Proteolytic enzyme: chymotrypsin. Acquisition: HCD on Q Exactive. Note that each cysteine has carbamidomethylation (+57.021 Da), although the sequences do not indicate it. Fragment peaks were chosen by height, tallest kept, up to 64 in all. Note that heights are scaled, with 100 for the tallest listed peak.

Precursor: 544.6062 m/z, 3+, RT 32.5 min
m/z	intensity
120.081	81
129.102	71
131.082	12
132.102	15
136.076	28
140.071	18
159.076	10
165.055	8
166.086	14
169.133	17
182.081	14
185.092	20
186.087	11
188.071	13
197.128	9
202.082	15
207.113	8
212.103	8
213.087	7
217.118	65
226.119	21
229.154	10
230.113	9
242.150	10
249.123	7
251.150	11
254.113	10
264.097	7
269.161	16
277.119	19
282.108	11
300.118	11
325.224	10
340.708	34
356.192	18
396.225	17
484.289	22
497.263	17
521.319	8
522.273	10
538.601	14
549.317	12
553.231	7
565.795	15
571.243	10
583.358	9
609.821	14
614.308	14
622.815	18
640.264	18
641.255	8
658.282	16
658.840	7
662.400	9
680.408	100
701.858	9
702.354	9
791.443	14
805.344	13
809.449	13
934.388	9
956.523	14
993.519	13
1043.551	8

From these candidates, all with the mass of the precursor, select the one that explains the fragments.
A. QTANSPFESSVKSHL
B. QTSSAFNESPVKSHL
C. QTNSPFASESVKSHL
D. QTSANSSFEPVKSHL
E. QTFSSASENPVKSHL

Option D, QTSANSSFEPVKSHL.

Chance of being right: 0.99
Assigned peaks:
| m/z | ion |
|---|---|
| 120.08 | immonium F |
| 131.08 | int. SA-CO |
| 132.10 | y1 |
| 159.08 | int. SA |
| 169.13 | int. PV-CO |
| 186.09 | int. AN |
| 197.13 | int. PV |
| 202.08 | int. NS |
| 212.10 | b2-H2O |
| 213.09 | b2-NH3 |
| 230.11 | b2 |
| 249.12 | int. FE-CO |
| 251.15 | y2-H2O |
| 269.16 | y2 |
| 277.12 | int. FE |
| 300.12 | b3-NH3 |
| 325.22 | int. PVK |
| 340.71 | y6²⁺ |
| 356.19 | y3 |
| 396.23 | y7-H2O²⁺ |
| 484.29 | y4 |
| 522.27 | y9²⁺ |
| 538.60 | prec-H2O³⁺ |
| 549.32 | int. PVKSH |
| 565.80 | y10²⁺ |
| 571.24 | b6-H2O |
| 583.36 | y5 |
| 614.31 | y11-NH3²⁺ |
| 622.82 | y11²⁺ |
| 658.28 | b7-H2O |
| 662.40 | y6-H2O |
| 680.41 | y6 |
| 701.86 | y13²⁺ |
| 702.35 | y13²⁺ 13C |
| 791.44 | y7-H2O |
| 805.34 | b8-H2O |
| 809.45 | y7 |
| 934.39 | b9-H2O |
| 956.52 | y8 |
| 1043.55 | y9 |